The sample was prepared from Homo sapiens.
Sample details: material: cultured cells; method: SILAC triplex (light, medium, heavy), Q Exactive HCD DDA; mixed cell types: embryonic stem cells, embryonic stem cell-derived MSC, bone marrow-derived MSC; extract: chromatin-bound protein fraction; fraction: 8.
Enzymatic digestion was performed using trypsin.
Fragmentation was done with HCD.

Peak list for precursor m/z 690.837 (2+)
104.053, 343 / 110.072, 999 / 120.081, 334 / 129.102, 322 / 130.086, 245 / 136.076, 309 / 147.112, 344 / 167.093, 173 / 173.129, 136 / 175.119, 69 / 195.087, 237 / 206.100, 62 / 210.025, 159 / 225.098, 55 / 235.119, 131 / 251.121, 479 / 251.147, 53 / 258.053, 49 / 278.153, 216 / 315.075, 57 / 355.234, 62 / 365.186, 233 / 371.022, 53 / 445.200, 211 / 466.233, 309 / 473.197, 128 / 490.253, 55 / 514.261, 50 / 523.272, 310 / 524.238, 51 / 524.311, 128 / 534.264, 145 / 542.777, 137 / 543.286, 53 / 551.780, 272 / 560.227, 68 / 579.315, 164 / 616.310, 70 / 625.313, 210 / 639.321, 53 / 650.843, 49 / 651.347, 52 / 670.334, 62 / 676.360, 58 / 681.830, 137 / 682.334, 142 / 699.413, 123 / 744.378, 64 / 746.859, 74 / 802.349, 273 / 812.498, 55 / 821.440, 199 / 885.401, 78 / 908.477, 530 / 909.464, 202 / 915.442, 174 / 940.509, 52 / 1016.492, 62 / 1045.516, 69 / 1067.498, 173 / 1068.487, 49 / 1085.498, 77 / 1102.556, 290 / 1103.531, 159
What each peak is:
  110.072 imm H
  908.477 y8
  251.121 a2
  147.112 y1
  104.053 imm M
  120.081 imm F
  129.102 y1-H2O
  523.272 y9^2+
  466.233 y4
  1102.556 y10
  802.349 b7
  551.780 y10^2+
  130.086 y1-NH3
  195.087 int GH
  365.186 y3
  278.153 y2
  445.200 a4
  625.313 y11^2+
  821.440 y7
  915.442 b8
  167.093 int GH-CO
  579.315 y5
  1103.531 b10
  682.334 precursor-NH3^2+
  542.777 y10-H2O^2+
  681.830 precursor-H2O^2+
  473.197 b4
  1085.498 b10-H2O
  616.310 y11-H2O^2+
  1045.516 y9
  560.227 b5
  1016.492 b9
  225.098 int HS
  514.261 y9-H2O^2+
Shortlist:
- MFGHSEIITSMK (prob. 99%)
PTMs: none
Intensity explained: 75%
Backbone bonds with an ion: 10 of 11
Precursor neutral mass: 1379.659 Da